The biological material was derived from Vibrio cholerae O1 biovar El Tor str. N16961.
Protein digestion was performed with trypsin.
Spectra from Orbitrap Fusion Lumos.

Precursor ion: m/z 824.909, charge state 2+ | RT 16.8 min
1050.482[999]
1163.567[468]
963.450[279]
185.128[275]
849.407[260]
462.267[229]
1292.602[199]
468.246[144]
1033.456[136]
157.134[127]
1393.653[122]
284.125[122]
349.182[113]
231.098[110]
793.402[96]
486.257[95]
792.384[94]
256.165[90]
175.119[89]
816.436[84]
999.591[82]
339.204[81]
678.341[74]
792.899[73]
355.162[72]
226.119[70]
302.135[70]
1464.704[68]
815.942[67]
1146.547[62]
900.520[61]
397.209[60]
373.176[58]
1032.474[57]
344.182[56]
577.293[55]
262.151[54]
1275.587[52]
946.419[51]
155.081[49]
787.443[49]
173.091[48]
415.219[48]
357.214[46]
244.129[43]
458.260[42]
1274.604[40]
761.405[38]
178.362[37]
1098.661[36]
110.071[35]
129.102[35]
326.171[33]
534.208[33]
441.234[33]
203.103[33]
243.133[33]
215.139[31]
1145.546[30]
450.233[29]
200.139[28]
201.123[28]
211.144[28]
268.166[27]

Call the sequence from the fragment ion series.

The precursor at m/z 824.909 with charge 2+ has a neutral mass of 1647.803 Da.

From the C-terminus, the y series, with water plus one proton (19.018) as its origin:
y1 175.119: +156.101 = R
y2 262.151: +87.032 = S
y3 349.182: +87.031 = S
y4 462.267: +113.085 = L/I
y5 577.293: +115.026 = D
y6 678.341: +101.048 = T
y7 792.384: +114.043 = N
y8 849.407: +57.023 = G
y9 963.450: +114.043 = N
y10 1050.482: +87.032 = S
y11 1163.567: +113.085 = L/I
y12 1292.602: +129.035 = E
y13 1393.653: +101.051 = T
y14 1464.704: +71.051 = A
Delta (MH+ - last y): 184.11 = a gap that could be A + L/I

Reading from the N-terminal end, the b series starts at a proton (1.007):
b2 185.128: +184.121 = a gap that could be A + L/I
b3 256.165: +71.037 = A
b4 357.214: +101.049 = T
b5 486.257: +129.043 = E

What the steps support is <184.121>ATELSNGNTDLSSR; they leave the rest open. L = Leu or Ile.

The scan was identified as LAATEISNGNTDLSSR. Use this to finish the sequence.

184.121 = LA (calculated 184.121)
Whole peptide: calculated 1647.806 Da, measured 1647.803.

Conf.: high, 99%
Assignments:
y1 175.12
y2 262.15
y3 349.18
y4 462.27
y5 577.29
y6 678.34
y7 792.38
y8 849.41
y9 963.45
y10 1050.48
y11 1163.57
y12 1292.60
y13 1393.65
y14 1464.70
b2 185.13
b3 256.17
b4 357.21
b5 486.26
y9-NH3 946.42
y10-H2O 1032.47
y10-NH3 1033.46
y11-H2O 1145.55
y11-NH3 1146.55
y12-H2O 1274.60
y12-NH3 1275.59
b4-H2O 339.20
b5-H2O 468.25
a2 157.13
a5 458.26
internal-AT-H2O 155.08
internal-AT 173.09
internal-IS 201.12
internal-TE-CO 203.10
internal-EI-CO 215.14
internal-AAT-H2O 226.12
internal-TE 231.10
internal-EI 243.13
internal-AAT 244.13
internal-ATE-H2O 284.13
internal-ATE 302.14
internal-TEI-H2O 326.17
internal-TEI 344.18
internal-ATEI 415.22